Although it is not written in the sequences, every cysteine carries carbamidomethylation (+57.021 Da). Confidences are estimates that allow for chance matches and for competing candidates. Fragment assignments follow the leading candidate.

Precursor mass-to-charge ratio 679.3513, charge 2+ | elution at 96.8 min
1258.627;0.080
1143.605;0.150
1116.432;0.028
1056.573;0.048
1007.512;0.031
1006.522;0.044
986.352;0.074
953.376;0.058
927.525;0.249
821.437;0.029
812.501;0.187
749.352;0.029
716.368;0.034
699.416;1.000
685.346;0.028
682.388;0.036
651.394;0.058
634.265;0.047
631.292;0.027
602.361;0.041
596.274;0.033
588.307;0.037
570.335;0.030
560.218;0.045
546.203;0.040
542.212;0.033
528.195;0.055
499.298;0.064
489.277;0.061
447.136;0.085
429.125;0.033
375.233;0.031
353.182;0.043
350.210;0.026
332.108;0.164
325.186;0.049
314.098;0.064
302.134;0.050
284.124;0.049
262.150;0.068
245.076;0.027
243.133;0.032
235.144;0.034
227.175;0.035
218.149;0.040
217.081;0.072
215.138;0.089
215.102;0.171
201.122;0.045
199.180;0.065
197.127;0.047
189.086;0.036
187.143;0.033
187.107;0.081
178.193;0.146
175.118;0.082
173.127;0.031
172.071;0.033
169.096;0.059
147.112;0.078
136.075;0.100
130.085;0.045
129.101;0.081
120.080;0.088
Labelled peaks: {"173.13": "int(IS-CO)", "175.12": "y1", "187.11": "a2", "189.09": "int(SE-CO)", "201.12": "int(IS)", "215.10": "b2", "217.08": "int(SE)", "245.08": "int(ED)", "262.15": "y2", "284.12": "b3-H2O", "302.13": "b3", "314.10": "int(DSE-H2O)", "325.19": "int(PLN)", "332.11": "int(DSE)", "350.21": "y6^2+", "375.23": "y3", "447.14": "int(DSED)", "489.28": "y4", "528.20": "b5-H2O", "546.20": "b5", "602.36": "y5", "682.39": "y6-NH3", "699.42": "y6", "812.50": "y7", "927.53": "y8", "1056.57": "y9", "1143.61": "y10", "1258.63": "y11"}
Best candidate: VDSEDLPLNISR (confident, 99%)
Molecular formula: C57H96N16O22
Share of listed intensity explained: 63%
Backbone bonds with an ion: 11 of 11
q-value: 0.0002
Specificity: one end was not made by the enzyme

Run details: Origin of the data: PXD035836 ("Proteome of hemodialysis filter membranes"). Source species: Homo sapiens. Sample conditions: material: hemodialysis membrane eluate; clinical group: end stage renal disease; treatment: hemodialysis; extract: chaotropic buffer elution; method: Orbitrap Fusion Lumos. The digesting enzyme was trypsin. Fragmentation technique: HCD.